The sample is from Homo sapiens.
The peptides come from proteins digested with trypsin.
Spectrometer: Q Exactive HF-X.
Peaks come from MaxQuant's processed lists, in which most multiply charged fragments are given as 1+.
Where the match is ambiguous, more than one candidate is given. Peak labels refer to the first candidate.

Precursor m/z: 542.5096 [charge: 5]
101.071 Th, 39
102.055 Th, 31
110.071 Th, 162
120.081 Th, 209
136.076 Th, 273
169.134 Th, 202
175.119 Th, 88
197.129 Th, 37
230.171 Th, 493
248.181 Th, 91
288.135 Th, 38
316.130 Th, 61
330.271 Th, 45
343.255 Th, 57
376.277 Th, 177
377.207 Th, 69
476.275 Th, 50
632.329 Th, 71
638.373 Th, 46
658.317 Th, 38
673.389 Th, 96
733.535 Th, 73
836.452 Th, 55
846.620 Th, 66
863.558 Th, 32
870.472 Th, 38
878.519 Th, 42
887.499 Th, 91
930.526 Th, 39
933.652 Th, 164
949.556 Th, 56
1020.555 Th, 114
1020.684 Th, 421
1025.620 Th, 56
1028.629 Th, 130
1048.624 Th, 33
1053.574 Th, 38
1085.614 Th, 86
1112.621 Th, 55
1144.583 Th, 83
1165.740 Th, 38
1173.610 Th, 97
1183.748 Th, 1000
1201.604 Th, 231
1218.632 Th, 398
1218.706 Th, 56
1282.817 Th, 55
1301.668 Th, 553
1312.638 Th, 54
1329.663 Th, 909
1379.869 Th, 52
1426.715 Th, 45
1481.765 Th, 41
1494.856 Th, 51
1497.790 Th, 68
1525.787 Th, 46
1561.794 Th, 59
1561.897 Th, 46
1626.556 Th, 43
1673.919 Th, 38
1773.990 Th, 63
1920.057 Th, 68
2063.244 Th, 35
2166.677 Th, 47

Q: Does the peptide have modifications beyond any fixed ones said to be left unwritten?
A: Yes. Present: a TMT 6/10/11-plex tag on the N-terminus, carbamidomethylation on C2, carbamidomethylation on C7, a TMT 6/10/11-plex tag on K16 and a TMT 6/10/11-plex tag on K17.

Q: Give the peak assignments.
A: {"376.277": "y1+", "733.535": "y2+", "846.620": "y3+", "933.652": "y4+", "1020.684": "y5+", "1183.748": "y6+", "1282.817": "y7+", "1379.869": "y8+", "343.255": "b1+", "632.329": "b3+", "887.499": "b5+", "1144.583": "b7+", "1201.604": "b8+", "1329.663": "b9+", "1426.715": "b10+", "1525.787": "b11+", "1165.740": "y6-H2O+", "870.472": "b5-NH3+", "1312.638": "b9-NH3+", "1173.610": "a8+", "1301.668": "a9+", "1497.790": "a11+", "169.134": "int. PV-CO", "197.129": "int. PV", "101.071": "Q immonium", "102.055": "E immonium", "136.076": "Y immonium", "230.171": "intact tag"}

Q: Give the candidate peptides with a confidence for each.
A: (tmt)-IC(cam)EVRPC(cam)GQPVYSSLK(tmt)K(tmt)
Match confidence: confident, 99%

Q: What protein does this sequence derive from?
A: CCN family member 1 (CCN1, O00622), residues 266 to 282.

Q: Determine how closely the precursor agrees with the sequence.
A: The error is -0.2 ppm relative to the theoretical m/z of 542.5097.

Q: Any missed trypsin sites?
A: Missed sites: 1, after K16.

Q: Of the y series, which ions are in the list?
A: y1, y2, y3, y4, y5, y6, y7 and y8.